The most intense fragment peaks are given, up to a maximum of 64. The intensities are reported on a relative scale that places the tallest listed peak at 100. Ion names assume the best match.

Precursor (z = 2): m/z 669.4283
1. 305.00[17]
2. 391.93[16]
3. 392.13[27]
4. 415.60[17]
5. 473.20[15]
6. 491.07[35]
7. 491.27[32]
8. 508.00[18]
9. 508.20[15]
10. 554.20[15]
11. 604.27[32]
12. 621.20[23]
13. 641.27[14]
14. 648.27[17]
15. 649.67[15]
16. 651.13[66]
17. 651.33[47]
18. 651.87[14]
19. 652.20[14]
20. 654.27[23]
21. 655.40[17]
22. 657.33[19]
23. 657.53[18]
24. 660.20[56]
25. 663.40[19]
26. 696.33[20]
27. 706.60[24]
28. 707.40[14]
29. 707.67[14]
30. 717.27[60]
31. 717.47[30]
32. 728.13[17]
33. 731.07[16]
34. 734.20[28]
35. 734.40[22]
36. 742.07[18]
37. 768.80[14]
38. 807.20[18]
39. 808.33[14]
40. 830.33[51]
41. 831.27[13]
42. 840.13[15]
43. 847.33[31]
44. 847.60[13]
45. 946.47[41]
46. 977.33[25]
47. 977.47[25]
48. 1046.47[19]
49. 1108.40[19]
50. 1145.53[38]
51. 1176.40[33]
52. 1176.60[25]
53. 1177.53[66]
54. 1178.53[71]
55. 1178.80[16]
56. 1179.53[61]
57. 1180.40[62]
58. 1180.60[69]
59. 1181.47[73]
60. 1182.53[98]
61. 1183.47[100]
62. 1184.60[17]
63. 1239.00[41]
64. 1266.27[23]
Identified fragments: 392.13: b1, 473.20: b2-18, 491.07: b2, 508.00: y4, 604.27: b3, 621.20: y5, 660.20: precursor-18(2+), 717.27: b4, 734.20: y6, 830.33: b5, 831.27: b5+i, 847.33: y7, 946.47: y8, 977.33: b6, 1046.47: b7-18, 1145.53: b8-18
ID: (tmtpro)-SVILIFSVR (confidence 0.99)
Modified residues: a TMTpro tag on the N-terminus | Explained intensity: 26% | Bond coverage: 6 of 8 | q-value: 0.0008

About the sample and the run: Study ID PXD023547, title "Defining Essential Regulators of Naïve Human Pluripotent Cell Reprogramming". Sample origin: Homo sapiens. Protein cleavage by trypsin. Fragmentation was carried out by CID, with Orbitrap Fusion Lumos as the instrument. Fragment masses are of low resolution, good to about 0.5 m/z.